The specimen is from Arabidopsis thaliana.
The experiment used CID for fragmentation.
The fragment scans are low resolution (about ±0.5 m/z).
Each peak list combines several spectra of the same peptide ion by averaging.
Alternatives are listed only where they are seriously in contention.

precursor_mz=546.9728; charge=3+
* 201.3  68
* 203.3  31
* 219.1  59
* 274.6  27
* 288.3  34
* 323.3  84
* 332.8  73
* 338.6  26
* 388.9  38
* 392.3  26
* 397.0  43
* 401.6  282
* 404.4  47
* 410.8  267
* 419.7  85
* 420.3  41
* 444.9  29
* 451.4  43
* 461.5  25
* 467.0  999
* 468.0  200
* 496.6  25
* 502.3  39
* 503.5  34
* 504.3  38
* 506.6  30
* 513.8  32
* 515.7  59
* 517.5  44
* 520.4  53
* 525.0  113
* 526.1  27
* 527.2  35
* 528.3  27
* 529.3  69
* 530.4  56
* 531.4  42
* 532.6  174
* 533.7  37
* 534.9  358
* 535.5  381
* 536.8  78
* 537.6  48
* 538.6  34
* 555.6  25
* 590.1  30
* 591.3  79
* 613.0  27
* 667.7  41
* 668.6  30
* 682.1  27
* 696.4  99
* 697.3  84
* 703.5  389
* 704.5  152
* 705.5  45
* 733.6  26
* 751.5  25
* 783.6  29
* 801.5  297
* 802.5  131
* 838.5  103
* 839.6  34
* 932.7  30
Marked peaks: y2 288.3 | y7^2 401.6 | b1 404.4 | y8^2 444.9 | y4 504.3 | b2 517.5 | b7^2 525.0 | y5 591.3 | b4 751.5 | y7 801.5 | y7 13C 802.5 | b5 838.5 | b5 13C 839.6
First choice: [+304.2054]-VIM[+15.9949]SSPLSTDLR (90%)
Modifications: an iTRAQ 8-plex tag on the N-terminus and oxidation on M3
Elemental formula: C63[13C]7H123N18[15N]O23S
Matched intensity: 21%
Backbone bonds with an ion: 7 of 11
Protein: Large ribosomal subunit protein uL24z (RPL26A, P51414)